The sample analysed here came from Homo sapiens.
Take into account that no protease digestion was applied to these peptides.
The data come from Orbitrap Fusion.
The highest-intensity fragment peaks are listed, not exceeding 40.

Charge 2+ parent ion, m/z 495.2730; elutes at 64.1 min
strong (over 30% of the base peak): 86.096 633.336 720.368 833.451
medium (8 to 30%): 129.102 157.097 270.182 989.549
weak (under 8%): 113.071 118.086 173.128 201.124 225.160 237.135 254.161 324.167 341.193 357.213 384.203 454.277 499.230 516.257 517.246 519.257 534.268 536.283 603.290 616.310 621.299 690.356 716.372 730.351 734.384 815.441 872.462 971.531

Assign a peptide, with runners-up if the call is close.
  GVISPRFDV	99%

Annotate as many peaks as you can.
833.451	y(7)
720.368	y(6)
633.336	y(5)
86.096	immonium L/I
129.102	a(2)
989.549	parent
157.097	b(2)
270.182	b(3)
357.213	b(4)
201.124	int IS
516.257	int PRFD
173.128	int IS-CO
872.462	b(8)
815.441	y(7)-H2O
616.310	y(5)-NH3
254.161	int PR
519.257	y(4)-NH3
536.283	y(4)
341.193	int SPR
454.277	int ISPR
118.086	y(1)